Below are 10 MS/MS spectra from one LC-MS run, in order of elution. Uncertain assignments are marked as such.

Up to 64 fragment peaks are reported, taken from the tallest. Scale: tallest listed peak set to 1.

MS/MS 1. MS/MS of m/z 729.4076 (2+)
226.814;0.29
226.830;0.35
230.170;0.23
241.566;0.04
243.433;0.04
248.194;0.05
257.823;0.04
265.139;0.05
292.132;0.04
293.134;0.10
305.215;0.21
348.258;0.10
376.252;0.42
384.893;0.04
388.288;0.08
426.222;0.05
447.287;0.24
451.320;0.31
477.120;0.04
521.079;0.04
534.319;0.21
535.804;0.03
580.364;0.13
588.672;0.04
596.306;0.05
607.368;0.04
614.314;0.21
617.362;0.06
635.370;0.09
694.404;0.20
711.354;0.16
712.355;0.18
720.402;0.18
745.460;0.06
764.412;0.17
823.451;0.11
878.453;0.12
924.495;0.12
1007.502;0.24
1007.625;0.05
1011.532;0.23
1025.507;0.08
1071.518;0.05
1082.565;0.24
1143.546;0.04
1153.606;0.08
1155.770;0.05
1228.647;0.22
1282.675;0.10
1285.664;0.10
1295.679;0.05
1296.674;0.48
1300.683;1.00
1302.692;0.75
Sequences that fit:
1) (+304.21)-AASTENEK(+304.21) | almost certain
What each peak is:
305.215 whole tag
348.258 a1
376.252 b1
447.287 b2
451.320 y1
534.319 b3
580.364 y2
617.362 b4-H2O
635.370 b4
694.404 y3
720.402 parent-H2O^2+
764.412 b5
823.451 y4
878.453 b6
924.495 y5
1007.502 b7
1011.532 y6
1082.565 y7

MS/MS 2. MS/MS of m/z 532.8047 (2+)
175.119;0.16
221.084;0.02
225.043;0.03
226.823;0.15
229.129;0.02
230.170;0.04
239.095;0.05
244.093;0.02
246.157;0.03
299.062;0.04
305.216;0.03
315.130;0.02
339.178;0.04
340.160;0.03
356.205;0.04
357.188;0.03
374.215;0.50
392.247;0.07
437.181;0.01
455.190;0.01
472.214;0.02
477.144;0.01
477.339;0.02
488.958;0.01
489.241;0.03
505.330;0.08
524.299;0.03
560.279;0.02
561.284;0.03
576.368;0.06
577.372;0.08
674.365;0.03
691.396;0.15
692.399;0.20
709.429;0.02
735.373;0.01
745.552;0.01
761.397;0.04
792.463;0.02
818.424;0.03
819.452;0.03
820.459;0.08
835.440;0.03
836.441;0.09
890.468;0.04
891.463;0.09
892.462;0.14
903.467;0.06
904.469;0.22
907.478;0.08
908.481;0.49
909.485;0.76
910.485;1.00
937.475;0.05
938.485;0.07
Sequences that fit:
1) (+304.21)-SIADQAR | almost certain
What each peak is:
175.119 y1
229.129 y2-NH3
246.157 y2
305.216 whole tag
315.130 int ADQ
356.205 y3-H2O
357.188 y3-NH3
374.215 y3
392.247 b1
472.214 y4-NH3
477.339 a2
489.241 y4
505.330 b2
560.279 y5
576.368 b3
691.396 b4
819.452 b5

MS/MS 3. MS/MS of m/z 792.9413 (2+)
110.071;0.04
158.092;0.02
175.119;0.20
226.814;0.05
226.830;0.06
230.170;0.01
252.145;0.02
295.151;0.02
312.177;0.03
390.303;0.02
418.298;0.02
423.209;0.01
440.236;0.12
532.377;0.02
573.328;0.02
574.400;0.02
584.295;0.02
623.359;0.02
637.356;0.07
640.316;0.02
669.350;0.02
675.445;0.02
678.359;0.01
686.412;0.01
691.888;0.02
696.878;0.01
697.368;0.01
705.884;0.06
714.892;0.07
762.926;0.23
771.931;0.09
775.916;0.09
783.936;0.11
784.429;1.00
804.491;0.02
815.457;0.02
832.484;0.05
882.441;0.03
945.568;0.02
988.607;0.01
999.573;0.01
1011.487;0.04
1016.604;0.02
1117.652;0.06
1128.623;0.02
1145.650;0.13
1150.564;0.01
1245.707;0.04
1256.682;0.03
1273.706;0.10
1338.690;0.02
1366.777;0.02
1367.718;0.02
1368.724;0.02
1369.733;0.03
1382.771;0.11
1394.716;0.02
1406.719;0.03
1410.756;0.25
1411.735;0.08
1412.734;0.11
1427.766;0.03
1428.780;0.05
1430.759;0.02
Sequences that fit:
1) (+304.21)-LREEIAEQHR | almost certain
What each peak is:
110.071 Imm-H
158.092 y1-NH3
175.119 y1
295.151 y2-NH3
312.177 y2
390.303 a1
418.298 b1
423.209 y3-NH3
440.236 y3
573.328 b7^2+
574.400 b2
584.295 y9^2+
637.356 b8^2+
640.316 y5
675.445 a3
686.412 b3-NH3
696.878 b9-H2O^2+
697.368 b9-NH3^2+
705.884 b9^2+
783.936 parent-H2O^2+
784.429 parent-NH3^2+
804.491 a4
815.457 b4-NH3
832.484 b4
882.441 y7
945.568 b5
988.607 a6
999.573 b6-NH3
1011.487 y8
1016.604 b6
1117.652 a7
1128.623 b7-NH3
1145.650 b7
1150.564 y9-NH3
1245.707 a8
1256.682 b8-NH3
1273.706 b8
1382.771 a9
1410.756 b9

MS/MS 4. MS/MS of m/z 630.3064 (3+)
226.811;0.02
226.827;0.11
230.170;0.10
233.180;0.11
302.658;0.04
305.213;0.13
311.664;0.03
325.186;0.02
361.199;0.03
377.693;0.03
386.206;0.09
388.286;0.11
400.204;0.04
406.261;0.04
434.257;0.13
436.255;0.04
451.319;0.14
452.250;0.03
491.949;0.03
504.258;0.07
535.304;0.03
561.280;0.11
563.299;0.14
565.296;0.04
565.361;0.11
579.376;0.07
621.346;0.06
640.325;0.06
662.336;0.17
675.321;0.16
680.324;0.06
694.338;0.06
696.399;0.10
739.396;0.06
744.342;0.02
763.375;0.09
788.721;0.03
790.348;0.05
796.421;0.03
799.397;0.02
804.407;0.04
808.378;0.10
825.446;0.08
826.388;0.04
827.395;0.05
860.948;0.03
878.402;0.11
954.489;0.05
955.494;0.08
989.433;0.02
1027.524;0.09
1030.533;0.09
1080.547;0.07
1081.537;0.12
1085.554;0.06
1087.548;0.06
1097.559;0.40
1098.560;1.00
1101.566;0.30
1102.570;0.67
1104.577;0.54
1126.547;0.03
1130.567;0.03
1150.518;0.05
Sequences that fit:
1) (+304.21)-M(+15.99)TSVGSQDTTGPMTR | highly likely
What each peak is:
305.213 whole tag
452.250 b1
504.258 y4
561.280 y5
640.325 b3
662.336 y6
739.396 b4
763.375 y7
796.421 b5
878.402 y8
989.433 y9-NH3
1126.547 b8
1150.518 y11

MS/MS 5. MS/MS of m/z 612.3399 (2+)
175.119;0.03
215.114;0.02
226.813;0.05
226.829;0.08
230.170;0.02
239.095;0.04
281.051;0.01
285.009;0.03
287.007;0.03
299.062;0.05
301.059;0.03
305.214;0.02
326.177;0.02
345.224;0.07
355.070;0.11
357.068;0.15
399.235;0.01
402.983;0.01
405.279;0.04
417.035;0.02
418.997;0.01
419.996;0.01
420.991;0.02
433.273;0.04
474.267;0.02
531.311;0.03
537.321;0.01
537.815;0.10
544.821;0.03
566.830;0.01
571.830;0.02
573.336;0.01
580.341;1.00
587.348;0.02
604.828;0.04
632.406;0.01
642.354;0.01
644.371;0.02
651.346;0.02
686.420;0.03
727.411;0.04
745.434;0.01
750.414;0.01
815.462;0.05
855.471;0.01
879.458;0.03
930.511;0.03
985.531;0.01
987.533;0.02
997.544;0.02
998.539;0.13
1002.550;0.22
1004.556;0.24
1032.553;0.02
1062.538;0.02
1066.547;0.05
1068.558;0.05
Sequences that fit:
1) (+304.21)-QM(+15.99)AVEIGR | highly likely
What each peak is:
175.119 y1
215.114 y2-NH3
305.214 whole tag
345.224 y3
405.279 a1
433.273 b1
474.267 y4
573.336 y5
580.341 parent-CH4SO^2+
587.348 b3-CH4SO
644.371 y6
651.346 b3
686.420 b4-CH4SO
727.411 y7-CH4SO
750.414 b4
815.462 b5-CH4SO
879.458 b5

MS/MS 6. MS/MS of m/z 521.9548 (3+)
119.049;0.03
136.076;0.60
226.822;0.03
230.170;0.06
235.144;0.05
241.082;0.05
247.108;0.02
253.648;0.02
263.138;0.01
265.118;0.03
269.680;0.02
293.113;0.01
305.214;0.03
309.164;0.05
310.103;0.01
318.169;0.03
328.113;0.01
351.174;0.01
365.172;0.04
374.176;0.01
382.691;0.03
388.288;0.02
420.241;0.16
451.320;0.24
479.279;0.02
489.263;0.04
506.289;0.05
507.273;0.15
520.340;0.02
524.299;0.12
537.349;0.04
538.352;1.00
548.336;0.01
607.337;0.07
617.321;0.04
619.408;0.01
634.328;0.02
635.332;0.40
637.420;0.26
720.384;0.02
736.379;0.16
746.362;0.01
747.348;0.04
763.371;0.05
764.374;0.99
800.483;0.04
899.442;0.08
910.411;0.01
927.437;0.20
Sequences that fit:
1) (+304.21)-DSQEYVSK(+304.21) | almost certain
What each peak is:
136.076 Imm-Y
235.144 int YV-CO
263.138 int YV
265.118 int EY-CO
269.680 y2^2+
293.113 int EY
305.214 whole tag
420.241 b1
451.320 y1
479.279 a2
489.263 b2-H2O
507.273 b2
520.340 y2-H2O
538.352 y2
607.337 a3
617.321 b3-H2O
619.408 y3-H2O
635.332 b3
637.420 y3
736.379 a4
746.362 b4-H2O
747.348 b4-NH3
764.374 b4
800.483 y4
899.442 a5
910.411 b5-NH3
927.437 b5

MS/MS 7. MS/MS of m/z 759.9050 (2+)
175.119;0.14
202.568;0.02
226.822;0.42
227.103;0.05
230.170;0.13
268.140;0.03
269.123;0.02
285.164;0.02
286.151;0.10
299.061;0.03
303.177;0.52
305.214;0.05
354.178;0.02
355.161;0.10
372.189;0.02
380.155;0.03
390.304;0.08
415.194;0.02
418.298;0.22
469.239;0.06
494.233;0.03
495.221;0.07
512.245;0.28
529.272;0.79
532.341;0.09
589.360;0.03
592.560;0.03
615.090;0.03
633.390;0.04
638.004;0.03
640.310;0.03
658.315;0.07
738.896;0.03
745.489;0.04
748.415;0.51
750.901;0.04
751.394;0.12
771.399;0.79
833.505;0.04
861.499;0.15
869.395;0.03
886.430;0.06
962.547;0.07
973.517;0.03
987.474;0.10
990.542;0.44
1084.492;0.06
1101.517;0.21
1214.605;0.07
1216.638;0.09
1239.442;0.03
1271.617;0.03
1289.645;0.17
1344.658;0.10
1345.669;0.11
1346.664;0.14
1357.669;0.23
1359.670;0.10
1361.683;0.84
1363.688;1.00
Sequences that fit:
1) (+304.21)-LNTDLEPEQR | almost certain
What each peak is:
175.119 y1
227.103 int EP
285.164 y2-H2O
286.151 y2-NH3
303.177 y2
305.214 whole tag
355.161 int PEQ
390.304 a1
415.194 y3-NH3
418.298 b1
512.245 y4-NH3
529.272 y4
532.341 b2
633.390 b3
640.310 y5-H2O
658.315 y5
748.415 b4
750.901 parent-H2O^2+
751.394 parent-NH3^2+
771.399 y6
833.505 a5
861.499 b5
869.395 y7-NH3
886.430 y7
962.547 a6
973.517 b6-NH3
987.474 y8
990.542 b6
1084.492 y9-NH3
1101.517 y9
1216.638 b8

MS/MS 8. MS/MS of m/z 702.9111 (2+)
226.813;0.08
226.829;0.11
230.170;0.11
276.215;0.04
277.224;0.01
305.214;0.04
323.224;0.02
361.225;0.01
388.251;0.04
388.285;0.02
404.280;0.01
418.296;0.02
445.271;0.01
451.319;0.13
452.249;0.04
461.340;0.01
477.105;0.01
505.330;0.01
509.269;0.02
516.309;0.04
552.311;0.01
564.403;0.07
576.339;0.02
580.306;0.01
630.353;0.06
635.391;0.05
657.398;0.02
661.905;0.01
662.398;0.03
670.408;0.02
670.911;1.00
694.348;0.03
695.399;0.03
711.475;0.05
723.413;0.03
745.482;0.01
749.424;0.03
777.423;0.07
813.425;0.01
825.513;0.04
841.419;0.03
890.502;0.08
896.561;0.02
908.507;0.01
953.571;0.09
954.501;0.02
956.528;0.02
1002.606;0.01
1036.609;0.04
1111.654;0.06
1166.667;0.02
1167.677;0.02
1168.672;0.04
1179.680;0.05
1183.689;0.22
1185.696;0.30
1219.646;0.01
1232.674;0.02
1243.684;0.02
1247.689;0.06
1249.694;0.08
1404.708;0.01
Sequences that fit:
1) (+304.21)-M(+15.99)GANFLK(+304.21) | almost certain
What each peak is:
305.214 whole tag
445.271 b2-CH4SO
451.319 y1
452.249 b1
509.269 b2
516.309 b3-CH4SO
552.311 a3
564.403 y2
580.306 b3
630.353 b4-CH4SO
670.911 parent-CH4SO^2+
694.348 b4
711.475 y3
777.423 b5-CH4SO
813.425 a5
825.513 y4
841.419 b5
890.502 b6-CH4SO
953.571 y6
954.501 b6

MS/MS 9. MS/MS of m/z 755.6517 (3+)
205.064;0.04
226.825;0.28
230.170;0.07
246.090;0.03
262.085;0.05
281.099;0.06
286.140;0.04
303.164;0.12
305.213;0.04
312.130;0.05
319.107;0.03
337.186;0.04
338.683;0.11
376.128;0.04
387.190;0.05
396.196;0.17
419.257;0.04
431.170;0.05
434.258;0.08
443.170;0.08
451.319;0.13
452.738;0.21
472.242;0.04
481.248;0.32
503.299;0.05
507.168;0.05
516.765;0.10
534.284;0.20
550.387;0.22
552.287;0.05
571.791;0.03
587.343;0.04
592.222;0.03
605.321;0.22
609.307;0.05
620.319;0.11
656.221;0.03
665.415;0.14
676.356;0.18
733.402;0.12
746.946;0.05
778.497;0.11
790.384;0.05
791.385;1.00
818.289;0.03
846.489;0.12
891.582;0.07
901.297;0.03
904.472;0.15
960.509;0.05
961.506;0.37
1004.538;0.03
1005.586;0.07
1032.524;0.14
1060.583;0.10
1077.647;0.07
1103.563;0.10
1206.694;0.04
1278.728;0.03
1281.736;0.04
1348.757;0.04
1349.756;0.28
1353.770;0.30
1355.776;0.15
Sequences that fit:
1) (+304.21)-NDAADLGAAGGM(+15.99)GGMGGM(+15.99)GGMM | about even
2) (+304.21)-NDAADLGAAGGMGGM(+15.99)GGM(+15.99)GGMM | less likely
3) (+304.21)-NDAADLGAAGGM(+15.99)GGM(+15.99)GGMGGMM | less likely
4) (+304.21)-NDAADLGAAGGM(+15.99)GGMGGMGGM(+15.99)M | less likely
The doubt is over which residue is modified.
What each peak is, taking the likeliest candidate:
246.090 int GGM
262.085 int GGM(+15.99)
281.099 y2
286.140 int DLG
305.213 whole tag
319.107 int GGM(+15.99)G
419.257 b1
534.284 b2
592.222 y7-CH4SO
605.321 b3
656.221 y7
676.356 b4
791.385 b5
901.297 y10
904.472 b6
1004.538 a8
1032.524 b8
1103.563 b9
Another precursor seems to contribute: (+304.21)-EGEIIDVK(+304.21) (2+, m/z 755.95): y1 451.319, y2 550.387, b3 620.319, y3 665.415, b4 733.402, y4 778.497, b5 846.489, y5 891.582, b7 1060.583, y7 1077.647

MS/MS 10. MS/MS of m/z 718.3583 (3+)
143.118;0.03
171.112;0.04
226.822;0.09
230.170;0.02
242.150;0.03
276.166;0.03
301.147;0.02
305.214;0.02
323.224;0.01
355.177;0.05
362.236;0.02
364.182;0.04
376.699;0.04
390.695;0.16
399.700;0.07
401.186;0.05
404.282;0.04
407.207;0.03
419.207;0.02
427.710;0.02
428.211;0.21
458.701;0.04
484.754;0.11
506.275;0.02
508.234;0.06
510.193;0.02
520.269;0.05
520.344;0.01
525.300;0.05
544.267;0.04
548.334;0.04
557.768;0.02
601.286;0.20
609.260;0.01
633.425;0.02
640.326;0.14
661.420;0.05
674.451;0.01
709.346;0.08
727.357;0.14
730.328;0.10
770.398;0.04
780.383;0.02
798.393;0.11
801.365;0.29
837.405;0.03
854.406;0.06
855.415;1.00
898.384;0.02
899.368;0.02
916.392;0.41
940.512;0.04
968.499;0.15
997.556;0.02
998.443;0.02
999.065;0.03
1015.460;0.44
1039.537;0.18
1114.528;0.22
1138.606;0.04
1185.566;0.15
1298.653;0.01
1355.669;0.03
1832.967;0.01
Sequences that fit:
1) (+304.21)-GYDSAGLAVVDAEGHMTR | almost certain
What each peak is:
143.118 int GL-CO
171.112 int GL
242.150 int AGL
276.166 y2
301.147 y5^2+
305.214 whole tag
362.236 b1
401.186 y7^2+
407.207 y3
458.701 y8^2+
508.234 y9^2+
525.300 b2
544.267 y4
557.768 y10^2+
601.286 y5
640.326 b3
709.346 b4-H2O
727.357 b4
730.328 y6
770.398 a5
780.383 b5-H2O
798.393 b5
801.365 y7
837.405 b6-H2O
855.415 b6
898.384 y8-H2O
899.368 y8-NH3
916.392 y8
968.499 b7
998.443 y9-NH3
1015.460 y9
1039.537 b8
1114.528 y10
1138.606 b9
1185.566 y11
1298.653 y12
1355.669 y13

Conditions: The digestion used trypsin. Mass spectrometer: Orbitrap Fusion Lumos.